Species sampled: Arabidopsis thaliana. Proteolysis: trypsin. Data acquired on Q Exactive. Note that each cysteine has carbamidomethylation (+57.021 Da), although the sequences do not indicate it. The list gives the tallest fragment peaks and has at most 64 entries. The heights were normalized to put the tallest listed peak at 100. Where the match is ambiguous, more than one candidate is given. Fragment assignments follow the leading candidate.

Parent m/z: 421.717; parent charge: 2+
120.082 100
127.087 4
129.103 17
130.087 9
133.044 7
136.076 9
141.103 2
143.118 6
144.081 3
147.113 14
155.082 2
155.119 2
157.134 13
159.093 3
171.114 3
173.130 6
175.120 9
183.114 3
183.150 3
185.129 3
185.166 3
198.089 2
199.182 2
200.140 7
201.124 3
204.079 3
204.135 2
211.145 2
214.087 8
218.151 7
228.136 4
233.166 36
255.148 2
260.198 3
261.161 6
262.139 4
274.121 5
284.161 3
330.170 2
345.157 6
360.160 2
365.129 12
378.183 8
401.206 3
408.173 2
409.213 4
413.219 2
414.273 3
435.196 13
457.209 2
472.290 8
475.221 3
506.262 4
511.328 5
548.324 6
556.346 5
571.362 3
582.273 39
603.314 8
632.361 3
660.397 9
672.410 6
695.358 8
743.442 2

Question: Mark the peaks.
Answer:
- imm. F, 120.08
- y1-H2O, 129.10
- y1-NH3, 130.09
- imm. C(cam), 133.04
- y1, 147.11
- y2-H2O, 200.14
- y2-NH3, 201.12
- y2, 218.15
- a2, 233.17
- b2, 261.16
- int(FGC), 365.13
- y3, 378.18
- y5, 582.27
- y6, 695.36

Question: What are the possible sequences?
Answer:
  FLFGCAK (99%)

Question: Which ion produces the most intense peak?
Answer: The annotation at m/z 120.082 is imm. F, which stands for the immonium ion of phenylalanine.